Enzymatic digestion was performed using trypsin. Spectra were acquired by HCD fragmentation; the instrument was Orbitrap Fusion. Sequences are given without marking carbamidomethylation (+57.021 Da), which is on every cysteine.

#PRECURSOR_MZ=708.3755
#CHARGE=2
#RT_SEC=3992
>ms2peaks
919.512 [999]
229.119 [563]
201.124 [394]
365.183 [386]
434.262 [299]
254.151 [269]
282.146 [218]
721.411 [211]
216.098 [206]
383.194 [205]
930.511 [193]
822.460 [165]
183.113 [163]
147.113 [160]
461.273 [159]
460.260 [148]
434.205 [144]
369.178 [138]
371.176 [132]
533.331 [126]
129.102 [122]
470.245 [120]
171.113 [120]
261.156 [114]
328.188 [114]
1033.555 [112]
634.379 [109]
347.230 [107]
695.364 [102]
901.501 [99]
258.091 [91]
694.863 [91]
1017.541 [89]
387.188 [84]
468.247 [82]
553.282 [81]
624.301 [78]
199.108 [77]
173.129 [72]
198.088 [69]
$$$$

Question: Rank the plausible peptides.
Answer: (pyro)-QAVTNPTSTVSSIK, 0.99

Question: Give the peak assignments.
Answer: 129.102 [y1-H2O], 147.113 [y1], 171.113 [internal-AV], 173.129 [internal-VT-CO], 183.113 [internal-VT-H2O], 198.088 [internal-TN-H2O], 199.108 [internal-PT], 201.124 [internal-VT], 216.098 [internal-TN], 254.151 [a3], 282.146 [b3], 347.230 [y3], 365.183 [b4-H2O], 383.194 [b4], 387.188 [internal-PTST], 434.262 [y4], 460.260 [y9++], 533.331 [y5], 634.379 [y6], 721.411 [y7], 822.460 [y8], 901.501 [y9-H2O], 919.512 [y9], 1033.555 [y10]

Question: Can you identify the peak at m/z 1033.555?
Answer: For m/z 1033.555, the assignment is y10: the last 10 residues (NPTSTVSSIK), charge 1+.

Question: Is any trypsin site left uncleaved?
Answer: Zero missed sites.

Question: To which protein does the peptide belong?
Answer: Chaperone protein DnaK (dnaK, Q8RH05), residues 57 to 70.

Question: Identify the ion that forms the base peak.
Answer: You are looking at y9 at m/z 919.512, which corresponds to the last 9 residues (PTSTVSSIK), charge 1+.